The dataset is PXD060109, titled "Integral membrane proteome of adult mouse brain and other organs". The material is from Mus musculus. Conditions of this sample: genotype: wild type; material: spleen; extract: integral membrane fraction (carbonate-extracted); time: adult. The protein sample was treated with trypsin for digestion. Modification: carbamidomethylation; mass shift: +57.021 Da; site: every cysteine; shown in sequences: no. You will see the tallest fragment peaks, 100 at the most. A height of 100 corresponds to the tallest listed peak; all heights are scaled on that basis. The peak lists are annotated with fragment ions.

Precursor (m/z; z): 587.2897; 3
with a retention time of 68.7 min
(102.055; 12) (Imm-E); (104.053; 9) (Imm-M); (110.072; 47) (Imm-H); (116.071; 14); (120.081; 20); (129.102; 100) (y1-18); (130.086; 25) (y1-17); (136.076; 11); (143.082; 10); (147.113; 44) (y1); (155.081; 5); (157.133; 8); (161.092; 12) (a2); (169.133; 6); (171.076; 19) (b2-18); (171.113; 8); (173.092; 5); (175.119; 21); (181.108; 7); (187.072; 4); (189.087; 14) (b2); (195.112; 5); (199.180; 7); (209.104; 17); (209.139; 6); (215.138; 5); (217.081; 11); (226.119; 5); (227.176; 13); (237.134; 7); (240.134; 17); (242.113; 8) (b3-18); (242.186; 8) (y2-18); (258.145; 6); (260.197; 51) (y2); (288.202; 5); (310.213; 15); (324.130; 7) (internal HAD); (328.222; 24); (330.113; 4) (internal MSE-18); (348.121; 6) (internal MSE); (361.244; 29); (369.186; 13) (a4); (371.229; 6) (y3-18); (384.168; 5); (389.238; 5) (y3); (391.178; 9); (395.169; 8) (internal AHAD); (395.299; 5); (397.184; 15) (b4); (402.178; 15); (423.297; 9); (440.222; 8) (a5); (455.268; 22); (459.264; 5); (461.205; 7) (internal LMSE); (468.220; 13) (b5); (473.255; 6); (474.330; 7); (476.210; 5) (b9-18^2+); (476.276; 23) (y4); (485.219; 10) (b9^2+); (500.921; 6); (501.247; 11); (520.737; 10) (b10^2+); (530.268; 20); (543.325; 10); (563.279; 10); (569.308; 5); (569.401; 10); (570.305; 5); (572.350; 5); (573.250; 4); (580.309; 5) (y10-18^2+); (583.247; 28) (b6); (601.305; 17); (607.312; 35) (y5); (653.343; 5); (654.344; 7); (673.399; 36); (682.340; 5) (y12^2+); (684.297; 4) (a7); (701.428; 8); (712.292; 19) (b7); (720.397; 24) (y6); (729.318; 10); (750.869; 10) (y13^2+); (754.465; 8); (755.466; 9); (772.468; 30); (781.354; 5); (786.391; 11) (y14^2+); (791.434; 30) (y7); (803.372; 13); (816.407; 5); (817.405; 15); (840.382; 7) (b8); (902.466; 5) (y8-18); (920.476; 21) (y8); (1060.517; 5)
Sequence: STAHADEKEALMSELK (99%)
PTMs: none | Backbone bonds with an ion: 14 of 15 | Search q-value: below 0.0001 | Protein: Macrophage colony-stimulating factor 1 receptor (Csf1r, P09581) | Stretches of unproven order: S1-T2